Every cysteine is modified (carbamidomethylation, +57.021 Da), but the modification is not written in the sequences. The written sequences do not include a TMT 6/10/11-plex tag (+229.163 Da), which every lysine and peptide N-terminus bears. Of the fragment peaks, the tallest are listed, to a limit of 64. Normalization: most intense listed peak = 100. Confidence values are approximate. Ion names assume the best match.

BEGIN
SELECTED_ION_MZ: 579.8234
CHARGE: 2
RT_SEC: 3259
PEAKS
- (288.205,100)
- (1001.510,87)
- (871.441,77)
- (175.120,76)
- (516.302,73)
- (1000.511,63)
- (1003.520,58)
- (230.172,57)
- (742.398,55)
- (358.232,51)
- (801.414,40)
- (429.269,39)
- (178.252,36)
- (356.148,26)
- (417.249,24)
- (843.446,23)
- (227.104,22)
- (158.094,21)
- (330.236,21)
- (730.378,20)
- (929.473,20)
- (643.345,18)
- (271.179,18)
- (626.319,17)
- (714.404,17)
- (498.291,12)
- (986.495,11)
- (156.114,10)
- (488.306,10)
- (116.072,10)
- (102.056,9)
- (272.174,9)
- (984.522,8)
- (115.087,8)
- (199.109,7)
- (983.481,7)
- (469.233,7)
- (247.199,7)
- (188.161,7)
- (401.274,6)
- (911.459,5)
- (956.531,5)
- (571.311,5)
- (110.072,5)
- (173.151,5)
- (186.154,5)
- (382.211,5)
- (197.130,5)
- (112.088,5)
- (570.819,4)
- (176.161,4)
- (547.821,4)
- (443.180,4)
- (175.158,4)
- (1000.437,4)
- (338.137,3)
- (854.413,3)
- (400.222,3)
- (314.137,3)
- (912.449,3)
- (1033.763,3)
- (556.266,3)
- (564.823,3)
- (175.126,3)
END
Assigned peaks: 175.120 is y1+ +R, 288.205 is y2+ +L, 417.249 is y3+ +E, 643.345 is y5+ +PE, 730.378 is y6+ +S, 801.414 is y7+ +A, 358.232 is b1+ +Q, 429.269 is b2+ +A, 516.302 is b3+ +S, 742.398 is b5+ +PE, 871.441 is b6+ +E, 984.522 is b7+ +L, 158.094 is y1-NH3+, 271.179 is y2-NH3+, 400.222 is y3-NH3+, 626.319 is y5-NH3+, 498.291 is b3-H2O+, 854.413 is b6-NH3+, 330.236 is a1+, 401.274 is a2+, 488.306 is a3+, 714.404 is a5+, 843.446 is a6+, 956.531 is a7+, 570.819 is prec-H2O++, 571.311 is prec-NH3++, 199.109 is internal PE-CO, 227.104 is internal PE, 314.137 is internal SPE, 338.137 is internal PEE-H2O, 356.148 is internal PEE, 443.180 is internal SPEE, 469.233 is internal PEEL, 102.056 is imm. E, 112.088 is imm. R-NH3, 230.172 is tag ion
Top hit: QASPEELR, 99%
PTMs: only the fixed ones; Elemental formula: C46[13C]4H84N13[15N]O17; Calculated mass: 1157.6243 Da; Error: +6.8 ppm; Intensity explained: 69%; From protein: ABC transporter related (Dhaf_2168, B8FSJ1); Protein positions: 431-438; Organism: Desulfitobacterium hafniense

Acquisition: The biological source of the sample is Desulfitobacterium hafniense DCB-2. Sample details: strain: DCB-2; material: cells; extract: OFF-Gel peptide fraction; fraction: 02. Digestion enzyme: trypsin. Mass spectrometer: Orbitrap Fusion Lumos. Fragmentation method: HCD.